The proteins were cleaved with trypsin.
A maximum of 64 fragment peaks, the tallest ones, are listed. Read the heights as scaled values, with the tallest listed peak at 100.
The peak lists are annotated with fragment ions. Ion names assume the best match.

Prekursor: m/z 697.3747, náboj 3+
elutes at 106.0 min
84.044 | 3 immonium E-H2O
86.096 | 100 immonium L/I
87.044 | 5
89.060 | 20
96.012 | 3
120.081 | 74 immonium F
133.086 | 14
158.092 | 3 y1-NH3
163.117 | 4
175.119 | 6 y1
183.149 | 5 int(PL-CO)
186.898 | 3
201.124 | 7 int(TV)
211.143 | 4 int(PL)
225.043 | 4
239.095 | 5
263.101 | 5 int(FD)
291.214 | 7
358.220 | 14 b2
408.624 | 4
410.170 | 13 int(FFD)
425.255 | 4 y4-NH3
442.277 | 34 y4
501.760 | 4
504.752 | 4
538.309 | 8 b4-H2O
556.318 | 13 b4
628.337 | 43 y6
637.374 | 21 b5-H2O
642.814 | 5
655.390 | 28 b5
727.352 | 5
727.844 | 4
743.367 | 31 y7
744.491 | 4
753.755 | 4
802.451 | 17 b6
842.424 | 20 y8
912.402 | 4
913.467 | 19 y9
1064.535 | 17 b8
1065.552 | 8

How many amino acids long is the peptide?
The peptide has 18 residues.

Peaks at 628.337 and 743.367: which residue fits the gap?
They sit 115.030 apart, and that matches aspartate (D) (residue mass 115.027).

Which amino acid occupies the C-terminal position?
Arginine, symbol R.

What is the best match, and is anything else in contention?
[iTRAQ4plex]-VNPTVFFDIAVDGEPLGR [0.99]

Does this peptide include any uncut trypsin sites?
Zero missed sites.